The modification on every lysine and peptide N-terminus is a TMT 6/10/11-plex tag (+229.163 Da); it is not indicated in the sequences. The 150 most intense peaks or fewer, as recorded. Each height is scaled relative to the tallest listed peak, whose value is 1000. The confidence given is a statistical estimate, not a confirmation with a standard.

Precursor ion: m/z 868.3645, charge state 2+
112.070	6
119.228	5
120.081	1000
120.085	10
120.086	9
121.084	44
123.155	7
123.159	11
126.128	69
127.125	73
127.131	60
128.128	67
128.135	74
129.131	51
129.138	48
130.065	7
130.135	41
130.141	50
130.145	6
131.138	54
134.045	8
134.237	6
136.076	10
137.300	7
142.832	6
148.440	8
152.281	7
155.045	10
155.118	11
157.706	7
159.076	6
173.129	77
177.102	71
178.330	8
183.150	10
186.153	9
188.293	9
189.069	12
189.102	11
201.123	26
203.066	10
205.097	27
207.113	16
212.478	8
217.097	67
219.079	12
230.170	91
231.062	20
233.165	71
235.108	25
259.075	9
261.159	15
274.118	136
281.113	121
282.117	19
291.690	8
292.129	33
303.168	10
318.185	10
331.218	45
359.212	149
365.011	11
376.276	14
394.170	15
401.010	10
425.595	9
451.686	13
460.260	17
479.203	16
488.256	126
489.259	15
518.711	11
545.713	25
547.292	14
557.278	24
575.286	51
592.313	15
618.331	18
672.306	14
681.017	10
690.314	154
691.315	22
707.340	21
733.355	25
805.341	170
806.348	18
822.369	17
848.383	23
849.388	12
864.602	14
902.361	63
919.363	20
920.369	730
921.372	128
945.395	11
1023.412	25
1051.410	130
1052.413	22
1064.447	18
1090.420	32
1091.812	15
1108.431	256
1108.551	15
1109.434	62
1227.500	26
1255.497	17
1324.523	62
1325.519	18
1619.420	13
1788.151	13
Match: EESDDDMGFSLFD (99%)
Modifications: only the fixed ones
Elemental formula: C71[13C]4H107N14[15N]O30S
Mass error: +0.6 ppm
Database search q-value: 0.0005
Residues whose order the peaks leave open: S10-L11
Interpreted peaks: 134.045 is y1; 281.113 is y2; 359.212 is b1; 488.256 is b2; 575.286 is b3; 690.314 is b4; 805.341 is b5; 920.369 is b6; 1051.410 is b7; 1108.431 is b8; 1255.497 is b9; 557.278 is b3-H2O; 672.306 is b4-H2O; 902.361 is b6-H2O; 1090.420 is b8-H2O; 1324.523 is b10-H2O; 331.218 is a1; 460.260 is a2; 547.292 is a3; 1023.412 is a7; 1227.500 is a9; 173.129 is int SL-CO; 177.102 is int GF-CO; 189.069 is int MG; 201.123 is int SL; 203.066 is int SD; 205.097 is int GF; 207.113 is int FS-CO; 217.097 is int FS-H2O; 231.062 is int DD; 233.165 is int LF-CO; 235.108 is int FS; 261.159 is int LF; 274.118 is int GFS-H2O; 292.129 is int GFS; 120.081 is F immonium; 230.170 is whole tag; 126.128 is reporter ion; 127.125 is reporter ion; 127.131 is reporter ion; 128.128 is reporter ion; 128.135 is reporter ion; 129.131 is reporter ion; 129.138 is reporter ion; 130.135 is reporter ion; 130.141 is reporter ion; 130.145 is reporter ion; 131.138 is reporter ion; 121.084 is F immonium isotope; 282.117 is y2 isotope; 489.259 is b2 isotope; 691.315 is b4 isotope; 806.348 is b5 isotope; 921.372 is b6 isotope; 1052.413 is b7 isotope; 1109.434 is b8 isotope; 1325.519 is b10-H2O isotope

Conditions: The specimen is from Lathyrus oleraceus subsp. oleraceus. Sample conditions: material: seed protein isolate. The enzyme used for digestion was trypsin. Note that the data were acquired on Q Exactive with HCD fragmentation.